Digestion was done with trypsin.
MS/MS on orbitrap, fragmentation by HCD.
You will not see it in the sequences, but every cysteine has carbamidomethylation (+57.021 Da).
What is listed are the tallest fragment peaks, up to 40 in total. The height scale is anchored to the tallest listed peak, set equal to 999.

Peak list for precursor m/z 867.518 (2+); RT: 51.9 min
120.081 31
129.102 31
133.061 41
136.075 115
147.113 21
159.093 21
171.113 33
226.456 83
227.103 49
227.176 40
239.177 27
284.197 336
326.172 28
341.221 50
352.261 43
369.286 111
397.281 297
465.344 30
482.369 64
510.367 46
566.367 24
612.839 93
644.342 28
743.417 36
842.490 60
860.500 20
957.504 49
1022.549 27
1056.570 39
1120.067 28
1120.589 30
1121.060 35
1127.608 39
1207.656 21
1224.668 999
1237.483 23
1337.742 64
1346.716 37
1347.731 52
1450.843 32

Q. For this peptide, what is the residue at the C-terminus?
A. Arginine, symbol R.

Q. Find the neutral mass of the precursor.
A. 1733.021 Da, obtained as 2 × (m/z − 1.00728).

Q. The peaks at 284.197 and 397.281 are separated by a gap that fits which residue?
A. Taking the difference yields 113.084, in agreement with leucine or isoleucine (L/I), residue mass 113.084.

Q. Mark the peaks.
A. y6 644.34, y7 +V 743.42, y8 +V 842.49, y9 +D 957.50, y10 +V 1056.57, y11 +A 1127.61, y12 +P 1224.67, y12^2+ 612.84, y13 +L 1337.74, y14 +L 1450.84, b2 +GL 171.11, b3 +I 284.20, b4 +L 397.28, b5 +L 510.37, y12-NH3 1207.66, a4 369.29, a5 482.37, int(LI) 227.18

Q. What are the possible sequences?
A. GLILLPAVDVVNGQAVR
ID confidence: 0.99

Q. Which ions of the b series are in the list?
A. b2, b3, b4 and b5.

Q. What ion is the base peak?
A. m/z: 1224.668 | Ion: y12 | Description: the last 12 residues (PAVDVVNGQAVR), charge 1+

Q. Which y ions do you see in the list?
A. y6, y7, y8, y9, y10, y11, y12, y13 and y14.

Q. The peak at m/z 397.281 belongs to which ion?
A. m/z 397.281 is b4: the first 4 residues (GLIL), charge 1+.